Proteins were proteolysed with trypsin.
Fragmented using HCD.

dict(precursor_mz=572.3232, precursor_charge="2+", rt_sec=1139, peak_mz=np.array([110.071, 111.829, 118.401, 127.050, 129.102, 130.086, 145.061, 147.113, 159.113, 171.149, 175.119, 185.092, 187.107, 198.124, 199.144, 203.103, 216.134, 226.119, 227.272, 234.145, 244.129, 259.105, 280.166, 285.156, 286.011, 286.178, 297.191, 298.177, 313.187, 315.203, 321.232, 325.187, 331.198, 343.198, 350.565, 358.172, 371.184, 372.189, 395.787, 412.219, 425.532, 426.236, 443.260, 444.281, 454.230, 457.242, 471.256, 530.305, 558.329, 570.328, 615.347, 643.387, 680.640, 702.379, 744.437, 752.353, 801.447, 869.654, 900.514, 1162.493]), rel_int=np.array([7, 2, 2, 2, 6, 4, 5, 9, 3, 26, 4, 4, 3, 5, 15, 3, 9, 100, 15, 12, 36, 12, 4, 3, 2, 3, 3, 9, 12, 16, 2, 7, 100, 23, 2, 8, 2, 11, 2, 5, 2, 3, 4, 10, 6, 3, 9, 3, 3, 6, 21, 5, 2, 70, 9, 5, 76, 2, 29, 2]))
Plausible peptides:
  GSVVVSGNLPSK (prob. 99%)
Error: +2.0 ppm
Explained intensity: 85%
Backbone bonds with an ion: 10 of 11
Neutral mass: 1142.632 Da
Ions assigned:
mz,ion
147.113,y1
234.145,y2
331.198,y3
444.281,y4
558.329,y5
615.347,y6
702.379,y7
801.447,y8
900.514,y9
145.061,b2
244.129,b3
343.198,b4
129.102,y1-H2O
130.086,y1-NH3
313.187,y3-H2O
127.050,b2-H2O
226.119,b3-H2O
325.187,b4-H2O
216.134,a3
315.203,a4
159.113,internal SV-CO
171.149,internal VV-CO
185.092,internal PS
187.107,internal SV
199.144,internal VV
259.105,internal SGN
280.166,internal LPS-H2O
285.156,internal GNL
286.178,internal SVV
298.177,internal LPS
358.172,internal VSGN
372.189,internal SGNL
412.219,internal NLPS